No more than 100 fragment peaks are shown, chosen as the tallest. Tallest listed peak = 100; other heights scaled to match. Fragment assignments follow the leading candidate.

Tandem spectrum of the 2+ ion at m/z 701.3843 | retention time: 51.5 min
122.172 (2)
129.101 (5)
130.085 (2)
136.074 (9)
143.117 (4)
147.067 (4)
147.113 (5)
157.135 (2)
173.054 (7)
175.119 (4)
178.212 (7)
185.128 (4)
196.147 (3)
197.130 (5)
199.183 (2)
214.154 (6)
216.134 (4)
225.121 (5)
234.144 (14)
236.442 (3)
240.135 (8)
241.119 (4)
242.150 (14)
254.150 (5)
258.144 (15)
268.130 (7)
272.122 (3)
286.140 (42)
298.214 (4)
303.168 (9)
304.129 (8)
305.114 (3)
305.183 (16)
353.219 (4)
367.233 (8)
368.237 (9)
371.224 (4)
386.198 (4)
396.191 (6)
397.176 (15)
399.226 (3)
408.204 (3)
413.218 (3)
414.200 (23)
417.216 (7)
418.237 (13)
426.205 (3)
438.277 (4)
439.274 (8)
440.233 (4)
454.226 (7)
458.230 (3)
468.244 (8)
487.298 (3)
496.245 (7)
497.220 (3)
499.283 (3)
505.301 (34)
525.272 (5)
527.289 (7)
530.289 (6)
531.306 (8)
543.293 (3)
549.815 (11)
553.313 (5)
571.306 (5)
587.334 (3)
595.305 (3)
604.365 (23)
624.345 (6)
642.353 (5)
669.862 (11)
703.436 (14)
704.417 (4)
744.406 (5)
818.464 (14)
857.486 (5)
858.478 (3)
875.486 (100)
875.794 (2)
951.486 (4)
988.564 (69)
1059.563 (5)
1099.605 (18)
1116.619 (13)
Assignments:
147.113  y1 +K
234.144  y2 +S
305.183  y3 +A
505.301  y5 +SL
604.365  y6 +V
703.436  y7 +V
818.464  y8 +D
875.486  y9 +G
988.564  y10 +L
1116.619  y11 +Q
173.054  b2 +DG
286.140  b3 +L
414.200  b4 +Q
527.289  b5 +L
129.101  y1-H2O
130.085  y1-NH3
216.134  y2-H2O
587.334  y6-NH3
857.486  y9-H2O
1099.605  y11-NH3
549.815  y11-H2O++
268.130  b3-H2O
396.191  b4-H2O
397.176  b4-NH3
258.144  a3
157.135  internal LA-CO
185.128  internal LA
214.154  internal LQ-CO
242.150  internal LQ
272.122  internal GDV
Top candidate: DGLQLGDVVSLASK - 0.99
Elemental formula: C60H104N16O22 | Monoisotopic mass: 1400.7511 Da | Error: +2.1 ppm | Intensity explained: 64% | Bond coverage: 11 of 13 | Source protein: Uncharacterized protein (I4F81_009291, A0ACC3C914) | Neutral mass: 1400.754 Da | Order not fixed by the main ion series: D1-G2, S10-L11

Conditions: The biological material was derived from Pyropia haitanensis. Digestion enzyme: trypsin. Tandem mass spectra were obtained on Orbitrap Fusion Lumos by means of HCD fragmentation.